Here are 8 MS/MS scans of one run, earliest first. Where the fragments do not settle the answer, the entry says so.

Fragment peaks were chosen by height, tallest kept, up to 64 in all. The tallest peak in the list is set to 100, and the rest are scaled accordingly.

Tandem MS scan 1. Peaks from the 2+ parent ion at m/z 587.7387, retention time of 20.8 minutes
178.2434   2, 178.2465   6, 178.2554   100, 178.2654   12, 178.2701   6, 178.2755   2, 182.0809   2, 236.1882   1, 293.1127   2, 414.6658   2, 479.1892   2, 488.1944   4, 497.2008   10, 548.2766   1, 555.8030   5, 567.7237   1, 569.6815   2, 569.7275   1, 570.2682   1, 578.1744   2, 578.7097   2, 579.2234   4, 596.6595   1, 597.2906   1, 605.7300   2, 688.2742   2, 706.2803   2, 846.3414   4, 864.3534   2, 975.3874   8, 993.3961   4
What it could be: no reliable match
Observed mass: 1173.463 Da

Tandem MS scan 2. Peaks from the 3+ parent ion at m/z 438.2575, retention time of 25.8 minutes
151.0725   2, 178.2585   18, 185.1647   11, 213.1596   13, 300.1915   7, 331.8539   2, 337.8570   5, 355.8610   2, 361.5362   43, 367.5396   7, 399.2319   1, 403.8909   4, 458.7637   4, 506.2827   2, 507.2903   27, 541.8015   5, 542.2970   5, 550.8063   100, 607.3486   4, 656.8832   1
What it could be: not identified
Observed mass: 1311.751 Da

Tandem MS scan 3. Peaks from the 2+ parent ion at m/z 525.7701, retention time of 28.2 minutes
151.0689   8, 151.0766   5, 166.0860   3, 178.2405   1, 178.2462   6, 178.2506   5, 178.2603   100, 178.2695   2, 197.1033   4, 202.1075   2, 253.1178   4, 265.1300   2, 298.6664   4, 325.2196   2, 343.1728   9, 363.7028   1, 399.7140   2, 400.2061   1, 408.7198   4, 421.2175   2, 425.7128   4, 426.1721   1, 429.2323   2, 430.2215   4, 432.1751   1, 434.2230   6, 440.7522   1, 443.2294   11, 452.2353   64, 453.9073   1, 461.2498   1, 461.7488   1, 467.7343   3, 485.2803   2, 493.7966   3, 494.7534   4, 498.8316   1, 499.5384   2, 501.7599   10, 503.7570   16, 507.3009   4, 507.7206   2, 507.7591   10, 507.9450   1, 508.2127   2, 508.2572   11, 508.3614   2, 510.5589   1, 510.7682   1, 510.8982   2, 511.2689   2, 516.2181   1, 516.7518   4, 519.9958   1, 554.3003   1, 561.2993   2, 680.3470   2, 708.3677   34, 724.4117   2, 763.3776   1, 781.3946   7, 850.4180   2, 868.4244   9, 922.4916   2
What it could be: no peptide assigned
Observed mass: 1049.526 Da

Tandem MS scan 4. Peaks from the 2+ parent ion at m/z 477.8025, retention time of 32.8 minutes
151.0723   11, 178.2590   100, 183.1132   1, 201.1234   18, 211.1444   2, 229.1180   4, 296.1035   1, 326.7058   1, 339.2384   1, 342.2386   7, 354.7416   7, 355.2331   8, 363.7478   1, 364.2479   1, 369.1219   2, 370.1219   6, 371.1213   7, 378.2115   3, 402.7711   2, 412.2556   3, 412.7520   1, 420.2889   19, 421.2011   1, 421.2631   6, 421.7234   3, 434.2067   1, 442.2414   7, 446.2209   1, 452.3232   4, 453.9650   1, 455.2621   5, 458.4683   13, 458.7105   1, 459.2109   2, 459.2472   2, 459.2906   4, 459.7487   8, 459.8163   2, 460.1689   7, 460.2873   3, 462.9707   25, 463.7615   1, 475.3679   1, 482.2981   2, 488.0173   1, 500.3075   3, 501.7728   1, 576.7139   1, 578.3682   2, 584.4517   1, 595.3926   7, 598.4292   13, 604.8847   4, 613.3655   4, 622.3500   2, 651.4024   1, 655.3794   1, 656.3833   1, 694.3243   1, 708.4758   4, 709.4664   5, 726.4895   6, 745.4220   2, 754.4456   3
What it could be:
- DLQKKPLL, probability 95%
Modified residues: none; Bond coverage: 5 of 7; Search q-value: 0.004; Species: Homo sapiens; Observed mass: 953.590 Da
Annotation:
| m/z | ion |
|---|---|
| 201.1234 | a2 |
| 229.1180 | b2 |
| 339.2384 | int(KPL) |
| 342.2386 | y3 |
| 355.2331 | y6-NH3²⁺ |
| 363.7478 | y6²⁺ |
| 412.2556 | b7²⁺ |
| 420.2889 | y7²⁺ |
| 452.3232 | y4-H2O |
| 598.4292 | y5 |
| 613.3655 | b5 |
| 709.4664 | y6-NH3 |
| 726.4895 | y6 |

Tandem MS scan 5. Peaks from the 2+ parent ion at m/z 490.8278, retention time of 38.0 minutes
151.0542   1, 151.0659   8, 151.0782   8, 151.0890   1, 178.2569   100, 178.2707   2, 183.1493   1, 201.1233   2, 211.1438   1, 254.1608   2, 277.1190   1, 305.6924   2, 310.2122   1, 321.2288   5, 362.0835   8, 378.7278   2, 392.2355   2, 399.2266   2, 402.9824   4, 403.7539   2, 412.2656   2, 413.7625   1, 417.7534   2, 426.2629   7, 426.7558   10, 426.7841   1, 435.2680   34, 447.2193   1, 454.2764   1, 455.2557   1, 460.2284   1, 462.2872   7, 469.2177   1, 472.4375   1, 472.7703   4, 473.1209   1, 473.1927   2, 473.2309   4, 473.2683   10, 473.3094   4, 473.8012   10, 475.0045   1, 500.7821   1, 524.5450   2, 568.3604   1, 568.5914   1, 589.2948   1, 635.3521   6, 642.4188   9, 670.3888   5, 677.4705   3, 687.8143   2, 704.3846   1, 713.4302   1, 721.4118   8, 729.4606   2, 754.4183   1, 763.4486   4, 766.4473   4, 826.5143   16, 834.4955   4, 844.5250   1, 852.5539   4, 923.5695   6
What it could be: no peptide assigned
Observed mass: 979.641 Da

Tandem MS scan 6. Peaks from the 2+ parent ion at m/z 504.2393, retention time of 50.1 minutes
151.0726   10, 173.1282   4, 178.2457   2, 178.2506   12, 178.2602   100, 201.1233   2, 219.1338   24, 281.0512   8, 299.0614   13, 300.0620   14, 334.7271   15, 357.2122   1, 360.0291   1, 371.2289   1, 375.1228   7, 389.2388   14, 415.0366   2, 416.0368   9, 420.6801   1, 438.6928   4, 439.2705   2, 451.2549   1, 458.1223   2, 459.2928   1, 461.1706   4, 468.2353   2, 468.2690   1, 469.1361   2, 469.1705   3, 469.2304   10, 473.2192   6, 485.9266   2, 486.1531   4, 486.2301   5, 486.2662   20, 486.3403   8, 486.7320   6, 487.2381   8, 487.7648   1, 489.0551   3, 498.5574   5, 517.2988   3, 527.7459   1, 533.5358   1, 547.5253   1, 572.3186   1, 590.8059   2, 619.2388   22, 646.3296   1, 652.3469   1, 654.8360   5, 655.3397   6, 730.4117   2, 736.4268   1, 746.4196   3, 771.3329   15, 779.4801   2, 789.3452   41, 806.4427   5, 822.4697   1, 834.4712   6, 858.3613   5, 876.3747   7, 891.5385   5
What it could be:
- SPM[+15.9949]EGTGISL, probability 80%
- anything else, probability 20%
Observed mass: 1006.464 Da
Annotation:
| m/z | ion |
|---|---|
| 201.1233 | y2-H2O |
| 219.1338 | y2 |
| 371.2289 | y4-H2O |
| 389.2388 | y4 |
| 461.1706 | b4 |
| 619.2388 | b6 |
| 771.3329 | b8-H2O |
| 789.3452 | b8 |
| 858.3613 | b9-H2O |
| 876.3747 | b9 |

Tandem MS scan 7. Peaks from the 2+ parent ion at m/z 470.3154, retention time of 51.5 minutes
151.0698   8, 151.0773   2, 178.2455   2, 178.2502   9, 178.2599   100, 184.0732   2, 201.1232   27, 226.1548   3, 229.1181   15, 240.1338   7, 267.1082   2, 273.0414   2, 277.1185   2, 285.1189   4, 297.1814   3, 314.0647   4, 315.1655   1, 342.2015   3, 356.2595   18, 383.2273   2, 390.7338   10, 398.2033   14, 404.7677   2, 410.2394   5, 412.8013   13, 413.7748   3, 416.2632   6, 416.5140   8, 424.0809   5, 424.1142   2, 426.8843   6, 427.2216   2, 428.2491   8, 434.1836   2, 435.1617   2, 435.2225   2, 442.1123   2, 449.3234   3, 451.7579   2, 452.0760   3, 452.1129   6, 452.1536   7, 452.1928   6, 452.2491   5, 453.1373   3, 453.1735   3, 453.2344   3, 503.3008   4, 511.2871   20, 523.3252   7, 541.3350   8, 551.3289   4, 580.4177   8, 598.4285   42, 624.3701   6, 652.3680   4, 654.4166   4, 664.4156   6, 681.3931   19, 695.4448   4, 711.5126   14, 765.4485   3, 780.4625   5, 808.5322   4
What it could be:
- DILPKKIL, probability 85%
- anything else, probability 15%
Modified residues: none; Bond coverage: 5 of 7; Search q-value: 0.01; Species: Homo sapiens; Observed mass: 938.616 Da
Annotation:
| m/z | ion |
|---|---|
| 201.1232 | a2 |
| 229.1181 | b2 |
| 342.2015 | b3 |
| 356.2595 | y6²⁺ |
| 404.7677 | b7²⁺ |
| 412.8013 | y7²⁺ |
| 598.4285 | y5 |
| 695.4448 | b6 |
| 711.5126 | y6 |
| 808.5322 | b7 |

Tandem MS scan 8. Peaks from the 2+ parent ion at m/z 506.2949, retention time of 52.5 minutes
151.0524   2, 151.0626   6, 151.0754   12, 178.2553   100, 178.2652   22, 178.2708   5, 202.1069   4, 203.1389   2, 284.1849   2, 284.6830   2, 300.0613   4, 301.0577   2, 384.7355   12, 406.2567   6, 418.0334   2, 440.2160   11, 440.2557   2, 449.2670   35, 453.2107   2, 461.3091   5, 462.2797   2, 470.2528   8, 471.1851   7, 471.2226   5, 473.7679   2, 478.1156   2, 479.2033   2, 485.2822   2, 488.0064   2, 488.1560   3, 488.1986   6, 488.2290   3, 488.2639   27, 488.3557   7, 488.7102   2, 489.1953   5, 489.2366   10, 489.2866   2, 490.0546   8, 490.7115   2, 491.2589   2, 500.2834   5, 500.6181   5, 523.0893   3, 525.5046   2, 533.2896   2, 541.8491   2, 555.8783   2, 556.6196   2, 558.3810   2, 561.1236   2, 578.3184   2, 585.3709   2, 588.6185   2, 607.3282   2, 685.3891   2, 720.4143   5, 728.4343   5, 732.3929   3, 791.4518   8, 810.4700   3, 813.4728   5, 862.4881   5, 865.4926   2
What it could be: no reliable match
Observed mass: 1010.575 Da

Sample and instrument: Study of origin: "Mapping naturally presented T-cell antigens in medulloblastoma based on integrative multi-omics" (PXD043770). The sample was obtained from Homo sapiens. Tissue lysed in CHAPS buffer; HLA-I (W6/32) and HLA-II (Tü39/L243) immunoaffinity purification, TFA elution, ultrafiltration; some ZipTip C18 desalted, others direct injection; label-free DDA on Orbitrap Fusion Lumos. Sample conditions: material: brain tumor tissue; clinical group: medulloblastoma; extract: HLA class I immunoprecipitation (W6/32). Enzyme field: none; sample not digested. Spectra were recorded on Orbitrap Fusion Lumos using CID fragmentation.